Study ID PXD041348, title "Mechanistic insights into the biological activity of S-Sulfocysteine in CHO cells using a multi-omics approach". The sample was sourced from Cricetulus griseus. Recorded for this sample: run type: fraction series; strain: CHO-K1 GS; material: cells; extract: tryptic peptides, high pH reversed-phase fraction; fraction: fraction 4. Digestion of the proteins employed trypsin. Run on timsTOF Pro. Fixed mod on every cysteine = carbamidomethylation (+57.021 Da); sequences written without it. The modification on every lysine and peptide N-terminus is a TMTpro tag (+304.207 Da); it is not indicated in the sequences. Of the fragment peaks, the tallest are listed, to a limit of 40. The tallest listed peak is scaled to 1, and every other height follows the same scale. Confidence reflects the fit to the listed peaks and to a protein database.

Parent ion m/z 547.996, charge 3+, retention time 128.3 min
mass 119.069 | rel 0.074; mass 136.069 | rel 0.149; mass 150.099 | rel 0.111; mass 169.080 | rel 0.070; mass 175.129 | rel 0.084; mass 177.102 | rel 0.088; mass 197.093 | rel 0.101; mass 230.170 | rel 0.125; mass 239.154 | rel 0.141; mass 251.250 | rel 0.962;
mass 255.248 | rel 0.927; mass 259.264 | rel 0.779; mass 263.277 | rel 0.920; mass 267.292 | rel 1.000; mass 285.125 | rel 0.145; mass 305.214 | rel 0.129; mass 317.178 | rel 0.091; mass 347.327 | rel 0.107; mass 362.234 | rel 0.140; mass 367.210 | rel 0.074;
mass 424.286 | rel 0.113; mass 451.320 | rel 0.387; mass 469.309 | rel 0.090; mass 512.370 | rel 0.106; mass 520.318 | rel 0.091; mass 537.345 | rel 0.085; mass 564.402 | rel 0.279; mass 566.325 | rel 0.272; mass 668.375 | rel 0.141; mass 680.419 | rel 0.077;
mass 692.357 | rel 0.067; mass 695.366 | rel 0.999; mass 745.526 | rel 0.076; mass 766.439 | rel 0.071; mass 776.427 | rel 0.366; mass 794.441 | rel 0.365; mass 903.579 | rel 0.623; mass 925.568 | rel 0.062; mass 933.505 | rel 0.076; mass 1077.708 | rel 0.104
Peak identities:
451.320 → y1
564.402 → y2
566.325 → b2
695.366 → b3
794.441 → b4
776.427 → b4-H2O
424.286 → a1
766.439 → a4
305.214 → tag ion
Matches:
1) FNEVVNALK (0.98)
Mods: only the fixed ones | Cleavages seen: 5 of 8 | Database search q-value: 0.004 | Neutral mass: 1640.966 Da